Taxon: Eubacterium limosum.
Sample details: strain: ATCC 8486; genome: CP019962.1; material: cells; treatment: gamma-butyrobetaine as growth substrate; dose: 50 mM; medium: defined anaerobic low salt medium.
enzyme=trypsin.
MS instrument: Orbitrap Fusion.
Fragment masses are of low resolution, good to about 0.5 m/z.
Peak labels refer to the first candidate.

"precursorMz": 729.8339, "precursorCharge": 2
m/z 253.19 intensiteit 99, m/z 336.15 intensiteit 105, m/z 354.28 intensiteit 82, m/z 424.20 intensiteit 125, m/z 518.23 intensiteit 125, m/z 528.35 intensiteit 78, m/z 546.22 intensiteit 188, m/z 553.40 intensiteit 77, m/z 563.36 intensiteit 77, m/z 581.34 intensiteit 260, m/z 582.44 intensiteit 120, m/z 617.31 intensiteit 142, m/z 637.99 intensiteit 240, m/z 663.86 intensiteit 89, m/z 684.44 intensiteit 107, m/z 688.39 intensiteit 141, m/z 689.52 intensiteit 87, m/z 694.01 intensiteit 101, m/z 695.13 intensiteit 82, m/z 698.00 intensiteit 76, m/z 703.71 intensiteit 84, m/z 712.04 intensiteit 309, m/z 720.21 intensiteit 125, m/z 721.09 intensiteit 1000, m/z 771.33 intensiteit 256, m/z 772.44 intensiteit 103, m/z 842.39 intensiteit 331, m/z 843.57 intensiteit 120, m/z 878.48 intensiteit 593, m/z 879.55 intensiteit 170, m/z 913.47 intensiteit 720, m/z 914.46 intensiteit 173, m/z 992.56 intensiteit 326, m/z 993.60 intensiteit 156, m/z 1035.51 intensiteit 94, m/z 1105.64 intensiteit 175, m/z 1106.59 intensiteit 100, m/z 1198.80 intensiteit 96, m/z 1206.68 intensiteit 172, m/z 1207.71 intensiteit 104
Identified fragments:
mz,ion
424.20,y3
684.44,y5
771.33,y6
842.39,y7
913.47,y8
637.99,y11^2
546.22,b5
617.31,b6
688.39,b7
1035.51,b10
528.35,b5-H2O
518.23,a5
721.09,prec-H2O^2
772.44,y6 iso1
843.57,y7 iso1
914.46,y8 iso1
Sequence: LAM(ox)DVAASEMYNK
Assignment confidence: very high, 99%
Formula: C61H99N15O22S2 | Mass error: +0.1 ppm | Explained intensity: 52% | Cleavages seen: 6 of 12 | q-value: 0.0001 | Protein: Enolase (eno, A0ABT5UN85) | Position in protein: 239-251 | Precursor neutral mass: 1457.653 Da | Order not shown by the fragments: L1-A2, M3-V5, E9-M10, Y11-K13